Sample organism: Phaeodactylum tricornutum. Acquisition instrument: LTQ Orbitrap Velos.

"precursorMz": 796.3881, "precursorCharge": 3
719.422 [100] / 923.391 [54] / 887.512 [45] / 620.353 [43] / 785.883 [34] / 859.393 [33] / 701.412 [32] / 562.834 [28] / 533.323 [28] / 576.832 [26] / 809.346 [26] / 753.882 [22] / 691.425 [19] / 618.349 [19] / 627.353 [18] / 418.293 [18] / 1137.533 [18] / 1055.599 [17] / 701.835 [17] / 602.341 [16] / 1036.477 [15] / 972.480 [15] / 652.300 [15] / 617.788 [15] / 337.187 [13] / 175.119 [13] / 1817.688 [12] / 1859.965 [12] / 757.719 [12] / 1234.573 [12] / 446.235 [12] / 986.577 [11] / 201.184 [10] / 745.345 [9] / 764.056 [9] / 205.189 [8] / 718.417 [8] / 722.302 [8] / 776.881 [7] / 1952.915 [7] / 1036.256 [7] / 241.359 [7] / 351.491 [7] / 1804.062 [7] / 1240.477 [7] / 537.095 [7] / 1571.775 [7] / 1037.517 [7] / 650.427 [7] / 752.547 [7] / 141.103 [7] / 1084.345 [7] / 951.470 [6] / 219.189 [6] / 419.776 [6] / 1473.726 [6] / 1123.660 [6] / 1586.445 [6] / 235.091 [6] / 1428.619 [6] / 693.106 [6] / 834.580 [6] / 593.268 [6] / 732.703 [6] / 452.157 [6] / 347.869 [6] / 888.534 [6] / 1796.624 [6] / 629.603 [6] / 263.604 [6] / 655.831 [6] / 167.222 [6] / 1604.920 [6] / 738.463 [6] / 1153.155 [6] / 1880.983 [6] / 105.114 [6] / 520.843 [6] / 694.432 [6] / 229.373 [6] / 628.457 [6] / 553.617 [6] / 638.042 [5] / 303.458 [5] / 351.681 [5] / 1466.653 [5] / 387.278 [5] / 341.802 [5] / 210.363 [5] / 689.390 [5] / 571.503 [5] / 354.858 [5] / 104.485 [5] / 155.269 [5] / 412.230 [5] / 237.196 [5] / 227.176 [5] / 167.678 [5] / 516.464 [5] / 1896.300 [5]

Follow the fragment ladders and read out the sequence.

Precursor (3+) at m/z 796.3881: neutral mass 2386.142 Da.

Series: y; read from: C-terminus; start: water plus a proton (19.018):
y1 175.119: +156.101 = R
y(n) 446.235: +271.116 = possibly D + R (order not shown)
y(n) 593.268: +147.033 = M(+15.99)
y(n) 722.302: +129.034 = E
y(n) 809.346: +87.044 = S
y(n) 923.391: +114.045 = N
y(n) 1036.477: +113.086 = L/I
y(n) 1137.533: +101.056 = T
y(n) 1234.573: +97.040 = P
Last y -> MH+ (whole peptide): 1152.58 = a gap, not read here

Start at 1.007 (a proton) and follow the b series from the N-terminus:
b1 418.293: +417.286 = L/I with the terminal +304.21
b2 533.323: +115.030 = D
b3 620.353: +87.030 = S
b4 719.422: +99.069 = V
b6 887.512: +168.090 = possibly A + P (order not shown)
b7 986.577: +99.065 = V

The complement of y 1234.573 lies 167.01 from b 986.577: S(+79.97)

The steps fix [+304.2054]-LDSV[168.090 Da]VS[+79.9663]PTLNSEM[+15.9949][271.116 Da]R, where a mass stands for residues that they leave open. Each L may be isoleucine.

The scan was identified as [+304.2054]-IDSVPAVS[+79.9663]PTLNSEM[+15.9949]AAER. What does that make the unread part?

PA weighs 168.090, for the gap of 168.090.
AAE weighs 271.117, for the gap of 271.116.
Whole peptide: calculated 2386.139 Da, measured 2386.142.

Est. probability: 99%
Assignments: y1 = 175.119, b1 = 418.293, y4 = 446.235, b2 = 533.323, y5 = 593.268, b3-18 = 602.341, y11(2+) = 617.788, b3 = 620.353, y12-98(2+) = 652.300, a4 = 691.425, b4-18 = 701.412, y13-98(2+) = 701.835, b4 = 719.422, y6 = 722.302, y7-64 = 745.345, y15-98(2+) = 785.883, y7 = 809.346, y8-64 = 859.393, b6 = 887.512, y8 = 923.391, y9-64 = 972.480, b7 = 986.577, y9 = 1036.477, b8-98 = 1055.599, y10 = 1137.533, y11 = 1234.573, y14-98 = 1473.726